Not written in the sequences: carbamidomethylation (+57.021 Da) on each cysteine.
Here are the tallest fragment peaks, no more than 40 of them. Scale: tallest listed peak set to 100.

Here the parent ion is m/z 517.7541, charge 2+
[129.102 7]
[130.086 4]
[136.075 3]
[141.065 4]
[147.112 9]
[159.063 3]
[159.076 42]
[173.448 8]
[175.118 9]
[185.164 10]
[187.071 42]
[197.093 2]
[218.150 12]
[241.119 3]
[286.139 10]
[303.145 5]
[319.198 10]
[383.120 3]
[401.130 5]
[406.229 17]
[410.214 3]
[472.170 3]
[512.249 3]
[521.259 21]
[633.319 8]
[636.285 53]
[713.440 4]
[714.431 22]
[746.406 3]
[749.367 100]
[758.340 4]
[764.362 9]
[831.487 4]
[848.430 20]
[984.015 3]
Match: DAVLDDSTAK, probability 0.99
Molecular formula: C42H71N11O19; Mass error: +0.8 ppm; Intensity explained: 74%; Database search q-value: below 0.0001; Protein match: Protein Daple (CCDC88C, Q9P219); Organism: Homo sapiens
Annotated peaks: y(1)-H2O (129.102), y(1)-NH3 (130.086), y(1) (147.112), a(2) (159.076), b(2) (187.071), y(2) (218.150), b(3) (286.139), y(3) (319.198), y(4) (406.229), y(5) (521.259), y(6) (636.285), y(7) (749.367), y(8) (848.430)

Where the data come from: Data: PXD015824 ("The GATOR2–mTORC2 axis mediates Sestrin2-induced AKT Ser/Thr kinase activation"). Sampled organism(s): Homo sapiens. Experimental condition: strain: HepG2; material: cell lysate; extract: anti-Flag pull-down; time: 24 h after adenovirus. Proteins were subjected to digestion with trypsin. Fragmentation by HCD; spectra measured on Orbitrap Fusion.